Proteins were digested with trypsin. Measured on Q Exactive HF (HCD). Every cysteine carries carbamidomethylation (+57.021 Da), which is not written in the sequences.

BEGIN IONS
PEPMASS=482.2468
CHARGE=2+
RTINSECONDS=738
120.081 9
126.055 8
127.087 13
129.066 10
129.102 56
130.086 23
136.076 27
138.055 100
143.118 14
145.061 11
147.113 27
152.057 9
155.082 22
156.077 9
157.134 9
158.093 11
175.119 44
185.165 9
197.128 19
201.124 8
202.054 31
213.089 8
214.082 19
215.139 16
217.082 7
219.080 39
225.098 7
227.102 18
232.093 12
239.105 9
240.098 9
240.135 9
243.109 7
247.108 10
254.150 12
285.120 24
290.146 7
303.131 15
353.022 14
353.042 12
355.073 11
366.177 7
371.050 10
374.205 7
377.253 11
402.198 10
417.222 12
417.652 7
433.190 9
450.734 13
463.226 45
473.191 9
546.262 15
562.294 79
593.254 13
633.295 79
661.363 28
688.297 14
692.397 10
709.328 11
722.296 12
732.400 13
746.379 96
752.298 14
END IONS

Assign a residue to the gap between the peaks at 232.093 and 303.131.
The spacing of 71.038 matches alanine (A), whose residue mass is 71.037.

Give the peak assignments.
175.119 (y1), 463.226 (y5), 562.294 (y6), 661.363 (y7), 732.400 (y8), 145.061 (b2), 232.093 (b3), 303.131 (b4), 402.198 (b5), 158.093 (y1-17), 214.082 (b3-18), 285.120 (b4-18), 374.205 (a5)

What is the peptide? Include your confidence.
SGSAVVSGGSR
Confidence in the match: 99%
Runners-up: none in contention

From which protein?
Keratin, type II cytoskeletal 2 epidermal (KRT2, P35908), residues 24 to 34.